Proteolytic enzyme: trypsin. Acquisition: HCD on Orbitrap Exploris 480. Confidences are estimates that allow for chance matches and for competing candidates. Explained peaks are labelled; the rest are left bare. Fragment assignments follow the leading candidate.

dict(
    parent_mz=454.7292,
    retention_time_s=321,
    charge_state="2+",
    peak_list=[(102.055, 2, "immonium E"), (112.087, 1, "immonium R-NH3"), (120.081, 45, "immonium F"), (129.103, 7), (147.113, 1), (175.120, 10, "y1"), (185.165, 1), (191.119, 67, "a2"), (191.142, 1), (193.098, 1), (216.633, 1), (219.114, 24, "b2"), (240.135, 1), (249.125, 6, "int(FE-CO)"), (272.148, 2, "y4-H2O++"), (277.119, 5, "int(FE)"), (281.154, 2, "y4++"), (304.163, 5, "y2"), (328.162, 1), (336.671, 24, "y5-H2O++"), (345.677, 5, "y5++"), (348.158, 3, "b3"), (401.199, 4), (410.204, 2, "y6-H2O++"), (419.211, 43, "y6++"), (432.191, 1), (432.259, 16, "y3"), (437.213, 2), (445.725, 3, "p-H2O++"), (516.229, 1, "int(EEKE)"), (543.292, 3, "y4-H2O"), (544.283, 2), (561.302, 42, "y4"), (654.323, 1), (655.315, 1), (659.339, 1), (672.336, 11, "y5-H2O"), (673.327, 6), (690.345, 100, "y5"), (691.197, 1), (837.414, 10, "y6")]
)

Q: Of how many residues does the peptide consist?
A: A total of 7 residues.

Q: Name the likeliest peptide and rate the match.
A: AFEEKER [99%]

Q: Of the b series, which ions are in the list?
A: b2 and b3.